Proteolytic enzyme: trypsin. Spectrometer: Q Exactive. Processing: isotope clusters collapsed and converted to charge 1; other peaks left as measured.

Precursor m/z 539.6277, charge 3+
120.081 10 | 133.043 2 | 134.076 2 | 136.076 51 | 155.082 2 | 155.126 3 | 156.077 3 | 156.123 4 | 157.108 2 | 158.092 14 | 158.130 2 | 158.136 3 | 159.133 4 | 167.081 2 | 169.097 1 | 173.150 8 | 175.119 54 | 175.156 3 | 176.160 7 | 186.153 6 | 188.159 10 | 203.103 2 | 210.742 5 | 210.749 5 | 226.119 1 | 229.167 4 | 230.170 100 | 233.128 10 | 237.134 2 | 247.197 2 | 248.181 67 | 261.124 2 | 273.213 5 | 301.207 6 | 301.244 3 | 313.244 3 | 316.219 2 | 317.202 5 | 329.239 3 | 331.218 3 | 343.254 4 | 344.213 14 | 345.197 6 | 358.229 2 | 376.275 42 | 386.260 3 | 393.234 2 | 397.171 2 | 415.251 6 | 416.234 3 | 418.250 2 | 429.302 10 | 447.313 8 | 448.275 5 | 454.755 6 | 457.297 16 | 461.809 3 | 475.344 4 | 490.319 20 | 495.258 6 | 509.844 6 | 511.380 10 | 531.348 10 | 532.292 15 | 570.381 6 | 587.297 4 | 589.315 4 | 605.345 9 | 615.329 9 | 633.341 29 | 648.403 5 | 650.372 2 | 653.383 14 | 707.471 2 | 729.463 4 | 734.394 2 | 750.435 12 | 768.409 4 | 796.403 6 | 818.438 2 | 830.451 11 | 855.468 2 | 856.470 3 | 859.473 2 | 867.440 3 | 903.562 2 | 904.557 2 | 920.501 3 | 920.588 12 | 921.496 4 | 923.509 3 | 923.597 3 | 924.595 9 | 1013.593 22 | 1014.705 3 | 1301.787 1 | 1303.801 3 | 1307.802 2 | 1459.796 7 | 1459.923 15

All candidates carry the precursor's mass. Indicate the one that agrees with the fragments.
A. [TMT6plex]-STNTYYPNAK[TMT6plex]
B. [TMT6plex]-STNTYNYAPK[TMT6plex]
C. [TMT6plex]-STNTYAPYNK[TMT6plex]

Option C.

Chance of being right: 99%
Fragment annotation: y1 = 376.275 | y2 = 490.319 | y3 = 653.383 | y4 = 750.435 | b1 = 317.202 | b2 = 418.250 | b3 = 532.292 | b4 = 633.341 | b5 = 796.403 | b6 = 867.440 | b4-18 = 615.329 | a4 = 605.345 | a5 = 768.409 | Y immonium = 136.076 | intact tag = 230.170